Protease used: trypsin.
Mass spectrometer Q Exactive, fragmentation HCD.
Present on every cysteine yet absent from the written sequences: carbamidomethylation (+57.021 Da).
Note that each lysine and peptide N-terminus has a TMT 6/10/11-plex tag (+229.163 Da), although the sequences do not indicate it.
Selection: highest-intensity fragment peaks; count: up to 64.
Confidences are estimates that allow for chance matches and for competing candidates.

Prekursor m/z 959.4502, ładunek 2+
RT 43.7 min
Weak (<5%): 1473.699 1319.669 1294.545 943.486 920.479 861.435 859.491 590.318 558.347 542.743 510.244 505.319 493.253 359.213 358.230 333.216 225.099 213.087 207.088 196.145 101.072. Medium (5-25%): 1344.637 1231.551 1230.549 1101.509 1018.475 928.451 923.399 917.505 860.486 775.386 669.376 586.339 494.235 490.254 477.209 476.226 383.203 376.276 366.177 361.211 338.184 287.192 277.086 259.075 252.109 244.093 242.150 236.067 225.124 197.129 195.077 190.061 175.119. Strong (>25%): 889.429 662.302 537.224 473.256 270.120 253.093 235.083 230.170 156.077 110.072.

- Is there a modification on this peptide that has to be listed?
  Yes. Present: oxidation on M8.

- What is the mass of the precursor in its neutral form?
  The expression (m/z − 1.00728) × 2 evaluates to 1916.886 Da.

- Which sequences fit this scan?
    MEGDLNEM[Oxidation]EIQLNH, 0.99

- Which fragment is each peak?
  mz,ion
156.077,y1
270.120,y2
383.203,y3
361.211,b1
490.254,b2
662.302,b4
775.386,b5
889.429,b6
1018.475,b7
1294.545,b9
252.109,y2-18
253.093,y2-17
366.177,y3-17
493.253,y4-18
494.235,y4-17
1101.509,b8-64
1230.549,b9-64
333.216,a1
861.435,a6
242.150,int(IQ)
244.093,int(NE)
259.075,int(EM[Oxidation]-18)
277.086,int(EM[Oxidation])
101.072,imm Q
110.072,imm H
230.170,whole tag
1231.551,b9-64 isotope